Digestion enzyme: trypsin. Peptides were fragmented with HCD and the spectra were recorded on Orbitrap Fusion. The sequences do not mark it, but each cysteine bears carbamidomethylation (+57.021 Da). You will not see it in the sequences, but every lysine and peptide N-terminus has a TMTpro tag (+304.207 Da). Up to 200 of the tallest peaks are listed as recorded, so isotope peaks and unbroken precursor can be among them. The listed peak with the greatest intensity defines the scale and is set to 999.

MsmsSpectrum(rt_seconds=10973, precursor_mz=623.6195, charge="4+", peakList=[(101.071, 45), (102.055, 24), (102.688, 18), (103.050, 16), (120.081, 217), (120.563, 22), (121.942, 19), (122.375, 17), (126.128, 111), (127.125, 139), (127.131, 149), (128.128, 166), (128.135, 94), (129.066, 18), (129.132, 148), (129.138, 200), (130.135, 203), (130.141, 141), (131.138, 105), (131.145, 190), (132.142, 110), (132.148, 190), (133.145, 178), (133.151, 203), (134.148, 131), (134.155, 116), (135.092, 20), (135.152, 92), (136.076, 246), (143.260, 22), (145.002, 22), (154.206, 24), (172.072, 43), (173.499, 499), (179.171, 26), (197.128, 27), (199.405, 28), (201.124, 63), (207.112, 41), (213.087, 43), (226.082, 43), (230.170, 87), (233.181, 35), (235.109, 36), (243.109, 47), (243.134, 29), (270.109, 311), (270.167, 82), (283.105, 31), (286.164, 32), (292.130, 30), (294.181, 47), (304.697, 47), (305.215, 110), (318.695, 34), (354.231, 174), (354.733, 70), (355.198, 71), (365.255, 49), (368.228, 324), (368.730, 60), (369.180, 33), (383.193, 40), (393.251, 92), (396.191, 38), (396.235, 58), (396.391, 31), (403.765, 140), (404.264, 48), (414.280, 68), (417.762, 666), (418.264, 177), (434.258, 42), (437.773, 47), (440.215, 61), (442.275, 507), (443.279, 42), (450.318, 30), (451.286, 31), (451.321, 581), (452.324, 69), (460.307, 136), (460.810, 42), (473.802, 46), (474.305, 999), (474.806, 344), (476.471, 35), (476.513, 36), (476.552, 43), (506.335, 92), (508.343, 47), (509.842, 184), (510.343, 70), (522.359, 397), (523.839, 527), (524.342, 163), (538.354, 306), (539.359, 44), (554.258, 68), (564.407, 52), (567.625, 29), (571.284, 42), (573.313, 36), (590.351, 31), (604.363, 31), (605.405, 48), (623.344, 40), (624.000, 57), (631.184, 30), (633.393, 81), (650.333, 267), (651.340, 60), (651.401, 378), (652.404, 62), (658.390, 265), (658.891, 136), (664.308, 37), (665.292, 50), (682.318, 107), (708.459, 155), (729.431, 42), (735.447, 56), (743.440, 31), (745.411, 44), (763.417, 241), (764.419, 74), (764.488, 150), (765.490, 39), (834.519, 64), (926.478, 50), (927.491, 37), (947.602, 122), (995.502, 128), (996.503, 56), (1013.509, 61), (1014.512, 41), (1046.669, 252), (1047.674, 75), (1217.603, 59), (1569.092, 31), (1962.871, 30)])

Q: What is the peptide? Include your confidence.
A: HPPVVLVPGDLGNQLEAK (0.99)

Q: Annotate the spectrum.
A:
imm Q	101.071
imm E	102.055
reporter	126.128
reporter	127.125
reporter	127.131
reporter	128.128
reporter	128.135
reporter	129.132
reporter	129.138
reporter	130.135
reporter	130.141
reporter	131.138
reporter	131.145
reporter	132.142
reporter	132.148
reporter	133.145
reporter	133.151
reporter	134.148
reporter	134.155
reporter	135.152
int. GN	172.072
int. PV	197.128
int. NQ	243.109
int. LE	243.134
int. PGD	270.109
b(2)++	270.167
int. PPV	294.181
whole tag	305.215
b(3)++	318.695
b(4)++	368.228
b(4)++ isotope	368.730
int. VPGD	369.180
int. PGDL	383.193
int. PPVV	393.251
a(1)	414.280
b(5)++	417.762
b(5)++ isotope	418.264
y(5)-H2O++	437.773
int. PGDLG	440.215
b(1)	442.275
b(1) isotope	443.279
y(1)	451.321
y(1) isotope	452.324
b(6)++	474.305
b(6)++ isotope	474.806
int. PPVVL	506.335
y(2)	522.359
b(7)++	523.839
b(7)++ isotope	524.342
int. PGDLGN	554.258
int. PPVVLV	605.405
y(3)-H2O	633.393
y(3)	651.401
y(3) isotope	652.404
b(10)++	658.390
b(10)++ isotope	658.891
b(4)	735.447
b(12)++	743.440
y(4)	764.488
y(4) isotope	765.490
b(5)	834.519
b(6)	947.602
b(7)	1046.669
b(7) isotope	1047.674

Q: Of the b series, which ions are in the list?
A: b1, b2, b3, b4, b5, b6, b7, b10 and b12.